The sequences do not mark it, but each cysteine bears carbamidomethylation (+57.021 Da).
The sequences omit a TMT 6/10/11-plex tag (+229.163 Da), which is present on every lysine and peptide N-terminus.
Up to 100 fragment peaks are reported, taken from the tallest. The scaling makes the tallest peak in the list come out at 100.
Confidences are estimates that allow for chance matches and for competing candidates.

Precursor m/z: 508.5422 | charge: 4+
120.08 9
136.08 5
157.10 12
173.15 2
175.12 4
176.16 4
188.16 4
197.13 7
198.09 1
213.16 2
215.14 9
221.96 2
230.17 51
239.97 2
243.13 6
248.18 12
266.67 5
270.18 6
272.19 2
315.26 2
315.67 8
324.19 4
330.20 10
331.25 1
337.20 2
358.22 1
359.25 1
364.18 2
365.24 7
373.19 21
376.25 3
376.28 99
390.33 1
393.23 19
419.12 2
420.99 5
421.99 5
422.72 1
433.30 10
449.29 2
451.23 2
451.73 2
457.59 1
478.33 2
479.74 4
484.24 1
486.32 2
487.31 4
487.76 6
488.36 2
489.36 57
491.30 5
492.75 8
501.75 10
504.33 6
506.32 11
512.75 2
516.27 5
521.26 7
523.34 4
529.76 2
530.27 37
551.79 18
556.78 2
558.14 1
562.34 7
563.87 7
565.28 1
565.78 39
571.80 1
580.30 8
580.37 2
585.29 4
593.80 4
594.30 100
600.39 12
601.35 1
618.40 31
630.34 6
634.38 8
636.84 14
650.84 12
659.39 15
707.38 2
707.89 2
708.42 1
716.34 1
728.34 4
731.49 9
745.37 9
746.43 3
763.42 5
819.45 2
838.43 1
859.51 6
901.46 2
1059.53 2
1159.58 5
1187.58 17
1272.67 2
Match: REDDVGTGAGLLEIK
Confidence: very high, 99%
Competing matches: -
Theoretical neutral mass: 2030.1414 Da; Explained intensity: 67%; Protein: T-complex protein 1 subunit gamma (CCT3, P49368); Position in protein: 339-353; Taxon: Homo sapiens; Specificity: one end was not made by the enzyme; Order taken from the database: R1-D3
Fragment assignments: 157.10 = int. VG, 215.14 = int. LE-CO, 230.17 = cleaved tag, 243.13 = int. LE, 315.67 = b3²⁺, 359.25 = y1-NH3, 364.18 = b4-H2O²⁺, 373.19 = b4²⁺, 376.28 = y1, 422.72 = b5²⁺, 451.23 = b6²⁺, 451.73 = b6²⁺ iso1, 489.36 = y2, 492.75 = b7-H2O²⁺, 501.75 = b7²⁺, 506.32 = y8-H2O²⁺, 521.26 = b8-H2O²⁺, 530.27 = b8²⁺, 556.78 = b9-H2O²⁺, 565.78 = b9²⁺, 585.29 = b10-H2O²⁺, 594.30 = b10²⁺, 600.39 = y3-H2O, 618.40 = y3, 630.34 = b3, 650.84 = b11²⁺, 707.38 = b12²⁺, 707.89 = b12²⁺ iso1, 728.34 = b4-NH3, 731.49 = y4, 745.37 = b4, 901.46 = b6, 1059.53 = b8, 1159.58 = a10, 1187.58 = b10

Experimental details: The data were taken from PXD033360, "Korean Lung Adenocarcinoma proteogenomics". Sample origin: Homo sapiens. Recorded for this sample: material: lung tissue; clinical group: never-smoker lung adenocarcinoma without EGFR or ALK alteration; extract: tryptic peptides, high-pH reversed-phase fraction, global proteome; fraction: 6. Digested with trypsin. Instrument = Q Exactive; fragmentation = HCD.